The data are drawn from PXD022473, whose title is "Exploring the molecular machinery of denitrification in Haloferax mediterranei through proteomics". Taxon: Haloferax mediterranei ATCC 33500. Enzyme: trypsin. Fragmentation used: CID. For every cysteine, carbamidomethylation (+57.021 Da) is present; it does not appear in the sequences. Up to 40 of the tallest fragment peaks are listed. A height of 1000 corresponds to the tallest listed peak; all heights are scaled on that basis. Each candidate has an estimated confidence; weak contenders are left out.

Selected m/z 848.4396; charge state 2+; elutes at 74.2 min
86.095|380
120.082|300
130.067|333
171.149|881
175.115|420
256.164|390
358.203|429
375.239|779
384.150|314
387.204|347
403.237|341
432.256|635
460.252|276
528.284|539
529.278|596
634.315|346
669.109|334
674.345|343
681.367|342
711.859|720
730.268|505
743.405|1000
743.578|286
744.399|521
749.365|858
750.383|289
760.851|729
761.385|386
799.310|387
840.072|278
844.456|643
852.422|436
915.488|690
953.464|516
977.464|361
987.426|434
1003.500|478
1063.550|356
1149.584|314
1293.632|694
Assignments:
L/I immonium: 86.095
F immonium: 120.082
a2+: 171.149
y1+: 175.115
b3+: 256.164
a4+: 375.239
b4+: 403.237
a5+: 432.256
b5+: 460.252
b6-H2O+: 529.278
b7+: 634.315
y13-H2O++: 711.859
y6+: 743.405
y14++: 749.365
y7+: 844.456
b9+: 852.422
y8+: 915.488
b10+: 953.464
y10+: 1149.584
y12+: 1293.632
Candidates:
1. VVGFGSSFATPQELTR, almost certain
Theoretical neutral mass: 1694.8628 Da
Intensity explained: 58%
Cleavages seen: 10 of 15
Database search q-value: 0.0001
Order not fixed by the main ion series: P11-T15